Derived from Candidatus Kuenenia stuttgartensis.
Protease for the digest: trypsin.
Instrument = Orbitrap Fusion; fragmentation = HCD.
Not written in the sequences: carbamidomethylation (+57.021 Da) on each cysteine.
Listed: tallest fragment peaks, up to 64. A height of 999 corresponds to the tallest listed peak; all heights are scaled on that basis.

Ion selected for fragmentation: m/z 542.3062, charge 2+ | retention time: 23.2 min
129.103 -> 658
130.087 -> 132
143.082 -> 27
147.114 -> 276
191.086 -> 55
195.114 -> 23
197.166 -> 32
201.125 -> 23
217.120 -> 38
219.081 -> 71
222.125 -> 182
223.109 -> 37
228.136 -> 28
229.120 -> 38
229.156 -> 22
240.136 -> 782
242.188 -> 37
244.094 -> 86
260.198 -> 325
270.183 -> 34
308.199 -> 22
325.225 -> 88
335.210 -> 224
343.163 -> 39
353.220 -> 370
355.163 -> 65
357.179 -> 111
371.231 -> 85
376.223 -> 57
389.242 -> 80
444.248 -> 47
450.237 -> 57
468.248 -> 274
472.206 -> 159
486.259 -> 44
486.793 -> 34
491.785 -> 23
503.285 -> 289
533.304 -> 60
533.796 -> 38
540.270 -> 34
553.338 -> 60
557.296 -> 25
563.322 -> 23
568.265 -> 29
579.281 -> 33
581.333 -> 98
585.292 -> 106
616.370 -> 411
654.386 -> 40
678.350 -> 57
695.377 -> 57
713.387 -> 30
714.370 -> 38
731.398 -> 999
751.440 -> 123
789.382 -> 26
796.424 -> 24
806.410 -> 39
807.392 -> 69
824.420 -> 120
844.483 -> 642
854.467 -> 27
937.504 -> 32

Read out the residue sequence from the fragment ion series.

The precursor sits at m/z 542.3062 with charge 2+, so the neutral mass is 1082.598 Da.

The y-ion series, read from the C-terminus, with a start of 19.018 (water plus a proton):
y1 147.114: +128.096 = K
y2 260.198: +113.084 = L/I
y3 389.242: +129.044 = E
y4 503.285: +114.043 = N
y5 616.370: +113.085 = L/I
y6 731.398: +115.028 = D
y7 844.483: +113.085 = L/I
From the last y ion up to MH+: 239.12 = a gap, not read here

In the b series, reading runs from the N-terminus and begins at a proton (1.007):
b? 240.136: +239.129 = a gap, not read here
b? 353.220: +113.084 = L/I
b? 468.248: +115.028 = D
b? 581.333: +113.085 = L/I
b? 695.377: +114.044 = N
b? 824.420: +129.043 = E
b? 937.504: +113.084 = L/I
Between the last b ion and the whole peptide (MH+ - H2O): 128.09 = K

From these steps alone: {239.129}LDLNELK. Any L could be I.

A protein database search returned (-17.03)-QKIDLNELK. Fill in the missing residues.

239.129: (-17.03)-QK, 239.127 by calculation
Its calculated mass is 1082.597 Da, and the precursor gives 1082.598.

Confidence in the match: 99%
Peak assignments: 129.10: y1-18; 130.09: y1-17; 147.11: y1; 201.13: int(ID-28); 222.13: b2-18; 223.11: b2-17; 228.14: int(LN); 229.12: int(ID); 240.14: b2; 242.19: y2-18; 244.09: int(NE); 260.20: y2; 325.23: a3; 335.21: b3-18; 343.16: int(DLN); 353.22: b3; 357.18: int(LNE); 371.23: y3-18; 389.24: y3; 450.24: b4-18; 468.25: b4; 472.21: int(DLNE); 486.26: y4-17; 486.79: y8^2+; 503.29: y4; 533.30: precursor-18^2+; 533.80: precursor-17^2+; 553.34: a5; 563.32: b5-18; 581.33: b5; 616.37: y5; 678.35: b6-17; 695.38: b6; 713.39: y6-18; 714.37: y6-17; 731.40: y6; 796.42: a7; 806.41: b7-18; 807.39: b7-17; 824.42: b7; 844.48: y7; 937.50: b8